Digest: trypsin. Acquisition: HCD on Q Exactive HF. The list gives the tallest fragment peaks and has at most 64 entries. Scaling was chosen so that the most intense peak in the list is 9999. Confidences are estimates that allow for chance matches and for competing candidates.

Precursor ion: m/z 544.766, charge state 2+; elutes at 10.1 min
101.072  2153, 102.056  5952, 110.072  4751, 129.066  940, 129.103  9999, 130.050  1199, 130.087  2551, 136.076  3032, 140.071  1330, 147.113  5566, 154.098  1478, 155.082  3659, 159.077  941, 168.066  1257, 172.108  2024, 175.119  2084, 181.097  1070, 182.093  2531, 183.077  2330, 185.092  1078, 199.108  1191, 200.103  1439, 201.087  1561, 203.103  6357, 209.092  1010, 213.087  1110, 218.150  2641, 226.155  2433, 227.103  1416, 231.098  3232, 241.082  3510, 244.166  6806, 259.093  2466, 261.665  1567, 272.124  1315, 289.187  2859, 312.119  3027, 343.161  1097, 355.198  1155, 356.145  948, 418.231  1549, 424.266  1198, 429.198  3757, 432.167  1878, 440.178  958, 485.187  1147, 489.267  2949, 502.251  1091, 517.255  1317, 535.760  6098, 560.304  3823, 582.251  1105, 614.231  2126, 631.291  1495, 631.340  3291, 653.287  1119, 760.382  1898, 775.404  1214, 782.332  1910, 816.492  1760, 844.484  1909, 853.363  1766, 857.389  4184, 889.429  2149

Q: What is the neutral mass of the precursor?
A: 1087.517 Da, where the mass equals 2 times (m/z − 1.00728).

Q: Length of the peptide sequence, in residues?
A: Number of residues: 11.

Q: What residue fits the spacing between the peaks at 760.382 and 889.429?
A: With a residue mass of 129.043, glutamate (E) matches the gap of 129.047.

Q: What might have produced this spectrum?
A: QAEEAAAEAAK - high, 99%

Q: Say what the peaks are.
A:
147.113: y1+ +K
218.150: y2+ +A
289.187: y3+ +A
418.231: y4+ +E
489.267: y5+ +A
560.304: y6+ +A
631.340: y7+ +A
760.382: y8+ +E
889.429: y9+ +E
200.103: b2+ +QA
129.103: y1-H2O+
130.087: y1-NH3+
182.093: b2-H2O+
183.077: b2-NH3+
312.119: b3-NH3+
440.178: b4-H2O+
582.251: b6-H2O+
653.287: b7-H2O+
782.332: b8-H2O+
853.363: b9-H2O+
101.072: a1+
172.108: a2+
535.760: p-H2O++
272.124: int EAA
343.161: int EAAA
102.056: immonium E

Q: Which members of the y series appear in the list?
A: y1, y2, y3, y4, y5, y6, y7, y8 and y9.